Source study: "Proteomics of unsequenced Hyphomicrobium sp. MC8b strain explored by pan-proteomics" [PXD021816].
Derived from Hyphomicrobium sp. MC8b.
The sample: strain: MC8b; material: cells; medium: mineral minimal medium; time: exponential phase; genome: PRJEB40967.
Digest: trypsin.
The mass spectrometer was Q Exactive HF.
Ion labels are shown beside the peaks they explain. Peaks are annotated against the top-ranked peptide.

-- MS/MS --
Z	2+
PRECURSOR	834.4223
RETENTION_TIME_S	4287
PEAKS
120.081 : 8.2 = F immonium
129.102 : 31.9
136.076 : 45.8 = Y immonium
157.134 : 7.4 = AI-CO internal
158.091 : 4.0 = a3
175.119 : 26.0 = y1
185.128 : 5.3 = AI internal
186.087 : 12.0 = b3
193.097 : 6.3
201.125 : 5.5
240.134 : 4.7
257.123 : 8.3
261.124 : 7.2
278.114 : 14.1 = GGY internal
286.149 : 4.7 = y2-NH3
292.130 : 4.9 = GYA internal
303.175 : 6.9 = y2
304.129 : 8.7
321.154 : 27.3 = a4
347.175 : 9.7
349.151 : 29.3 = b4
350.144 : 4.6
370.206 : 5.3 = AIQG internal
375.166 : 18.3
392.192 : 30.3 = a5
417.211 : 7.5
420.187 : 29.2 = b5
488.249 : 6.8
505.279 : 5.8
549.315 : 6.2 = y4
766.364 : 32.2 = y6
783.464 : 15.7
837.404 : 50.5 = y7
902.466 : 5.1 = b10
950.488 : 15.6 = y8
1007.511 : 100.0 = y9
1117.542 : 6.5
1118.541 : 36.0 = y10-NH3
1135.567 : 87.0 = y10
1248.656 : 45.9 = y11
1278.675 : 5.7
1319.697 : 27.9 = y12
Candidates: {"AGGYAIQGLAGC(+57.02)FVQR": "99%"}
Monoisotopic mass: 1666.8250 Da | Matched intensity: 81% | Cleavages seen: 11 of 15